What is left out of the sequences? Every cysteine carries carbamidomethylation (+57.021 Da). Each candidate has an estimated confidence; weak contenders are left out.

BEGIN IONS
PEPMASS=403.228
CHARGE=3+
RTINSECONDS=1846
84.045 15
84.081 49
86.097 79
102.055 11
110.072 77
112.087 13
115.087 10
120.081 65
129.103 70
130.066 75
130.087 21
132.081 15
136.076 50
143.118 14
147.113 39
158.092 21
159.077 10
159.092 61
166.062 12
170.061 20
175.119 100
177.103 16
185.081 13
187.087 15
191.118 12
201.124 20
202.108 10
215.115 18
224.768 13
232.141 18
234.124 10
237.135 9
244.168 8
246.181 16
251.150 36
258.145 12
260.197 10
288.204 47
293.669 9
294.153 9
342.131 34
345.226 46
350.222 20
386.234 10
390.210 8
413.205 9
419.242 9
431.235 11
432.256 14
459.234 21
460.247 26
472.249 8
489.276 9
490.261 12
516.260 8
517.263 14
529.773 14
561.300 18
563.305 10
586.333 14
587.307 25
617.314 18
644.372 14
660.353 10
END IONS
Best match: IHVISAPEDVK
How sure: 0.99
Share of listed intensity explained: 34% | Bonds covered: 5 of 10 | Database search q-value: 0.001 | Neutral mass: 1206.662 Da | Residues whose order the peaks leave open: I1-H2, I4-A6, P7-D9
Matched peaks: 86.097 [immonium L/I] | 110.072 [immonium H] | 129.103 [y1-H2O] | 84.081 [immonium K-NH3] | 147.113 [y1] | 251.150 [b2] | 342.131 [PED internal] | 587.307 [y5] | 130.087 [y1-NH3] | 350.222 [b3] | 246.181 [y2] | 84.045 [immonium E-H2O] | 102.055 [immonium E] | 294.153 [y5++] | 472.249 [y4-H2O]
Apparently also in the isolation window: AFPGSGLR, charge 2, m/z 402.72; its peaks: 175.119 [y1] | 288.204 [y2] | 345.226 [y3] | 432.256 [y4] | 489.276 [y5] | 586.333 [y6]

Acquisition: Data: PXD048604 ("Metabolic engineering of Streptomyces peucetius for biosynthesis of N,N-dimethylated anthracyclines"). Sample species: Streptomyces peucetius subsp. caesius. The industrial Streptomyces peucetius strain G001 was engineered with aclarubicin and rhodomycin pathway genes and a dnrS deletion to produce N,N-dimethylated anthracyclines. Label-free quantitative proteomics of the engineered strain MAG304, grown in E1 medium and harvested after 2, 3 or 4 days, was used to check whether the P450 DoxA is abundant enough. The sample was digested using trypsin. Instrument and fragmentation method: Q Exactive HF, HCD.